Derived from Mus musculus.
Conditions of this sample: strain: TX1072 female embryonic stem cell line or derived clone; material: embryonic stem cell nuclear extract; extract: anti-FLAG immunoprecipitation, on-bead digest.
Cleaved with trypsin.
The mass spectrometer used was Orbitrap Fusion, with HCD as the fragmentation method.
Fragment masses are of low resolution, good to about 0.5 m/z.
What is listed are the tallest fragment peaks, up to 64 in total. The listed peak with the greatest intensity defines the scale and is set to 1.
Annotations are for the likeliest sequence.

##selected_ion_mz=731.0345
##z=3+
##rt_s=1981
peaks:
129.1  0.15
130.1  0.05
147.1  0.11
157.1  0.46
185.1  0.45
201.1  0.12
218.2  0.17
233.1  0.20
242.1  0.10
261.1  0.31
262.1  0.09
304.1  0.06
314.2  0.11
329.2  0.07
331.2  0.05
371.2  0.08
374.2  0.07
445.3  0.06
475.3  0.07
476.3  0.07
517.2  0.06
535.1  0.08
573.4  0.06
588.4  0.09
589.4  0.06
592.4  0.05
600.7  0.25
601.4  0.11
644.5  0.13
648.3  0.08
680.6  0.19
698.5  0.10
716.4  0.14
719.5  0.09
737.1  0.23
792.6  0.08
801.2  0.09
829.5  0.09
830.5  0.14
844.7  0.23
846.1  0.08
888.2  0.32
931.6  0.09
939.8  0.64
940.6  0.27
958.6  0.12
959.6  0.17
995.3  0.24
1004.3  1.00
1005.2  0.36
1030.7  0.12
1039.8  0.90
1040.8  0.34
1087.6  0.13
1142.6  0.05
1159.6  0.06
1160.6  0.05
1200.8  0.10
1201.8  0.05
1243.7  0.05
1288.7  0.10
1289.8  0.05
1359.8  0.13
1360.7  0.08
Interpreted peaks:
| m/z | ion |
|---|---|
| 147.1 | y1+ +K |
| 218.2 | y2+ +A |
| 331.2 | y3+ +L |
| 445.3 | y4+ +N |
| 573.4 | y5+ +K |
| 644.5 | y6+ +A |
| 1030.7 | y9+ +EEK |
| 1159.6 | y10+ +E |
| 1288.7 | y11+ +E |
| 1359.8 | y12+ +A |
| 680.6 | y12++ |
| 737.1 | y13++ +L |
| 801.2 | y14++ +Q |
| 844.7 | y15++ +S |
| 888.2 | y16++ +S |
| 592.4 | y16+++ |
| 939.8 | y17++ +C |
| 1004.3 | y18++ +E |
| 1039.8 | y19++ +A |
| 185.1 | b2+ +IA |
| 314.2 | b3+ +E |
| 719.5 | b7+ |
| 129.1 | y1-H2O+ |
| 201.1 | y2-NH3+ |
| 1142.6 | y10-NH3+ |
| 157.1 | a2+ |
| 1160.6 | y10+ 13C |
| 1289.8 | y11+ 13C |
| 1360.7 | y12+ 13C |
Proposed sequence: IAECSSQLAEEEEKAKNLAK - 99%
Mods: none; Molecular formula: C91H155N25O35S; Calculated monoisotopic mass: 2190.0838 Da; Precursor error: -1.0 ppm; Cleavages seen: 17 of 19; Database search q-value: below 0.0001; Protein match: Myosin-10 (Myh10, Q61879); Observed mass: 2190.082 Da